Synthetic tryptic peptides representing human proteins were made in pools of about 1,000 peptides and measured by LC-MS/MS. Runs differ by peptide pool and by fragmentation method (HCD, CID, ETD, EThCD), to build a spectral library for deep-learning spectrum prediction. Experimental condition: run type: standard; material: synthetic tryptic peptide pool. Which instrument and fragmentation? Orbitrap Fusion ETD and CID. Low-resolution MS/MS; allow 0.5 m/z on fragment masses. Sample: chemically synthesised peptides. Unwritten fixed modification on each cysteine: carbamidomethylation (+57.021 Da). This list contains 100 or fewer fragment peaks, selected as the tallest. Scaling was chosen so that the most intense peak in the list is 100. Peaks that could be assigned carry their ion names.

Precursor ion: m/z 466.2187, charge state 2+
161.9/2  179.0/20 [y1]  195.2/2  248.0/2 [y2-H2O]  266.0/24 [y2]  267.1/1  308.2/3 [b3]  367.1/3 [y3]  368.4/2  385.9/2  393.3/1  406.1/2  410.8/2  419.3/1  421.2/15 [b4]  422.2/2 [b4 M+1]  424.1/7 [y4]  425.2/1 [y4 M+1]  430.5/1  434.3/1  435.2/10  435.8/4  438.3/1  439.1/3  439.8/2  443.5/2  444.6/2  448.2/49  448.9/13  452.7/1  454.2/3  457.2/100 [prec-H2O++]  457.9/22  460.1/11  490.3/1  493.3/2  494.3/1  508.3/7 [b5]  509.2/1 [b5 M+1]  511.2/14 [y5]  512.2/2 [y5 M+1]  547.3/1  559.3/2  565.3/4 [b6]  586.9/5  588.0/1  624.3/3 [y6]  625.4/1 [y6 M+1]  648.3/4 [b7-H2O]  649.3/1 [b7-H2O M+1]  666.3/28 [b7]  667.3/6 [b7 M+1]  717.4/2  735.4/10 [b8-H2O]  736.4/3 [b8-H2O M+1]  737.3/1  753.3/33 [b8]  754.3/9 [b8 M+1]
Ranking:
#1 GHILSGTSC | firm
Elemental formula: C37H62N12O14S
Monoisotopic mass: 930.4229 Da
Error: -0.1 ppm
Share of listed intensity explained: 66%
Observed mass: 930.423 Da
Termini: one end was not made by the enzyme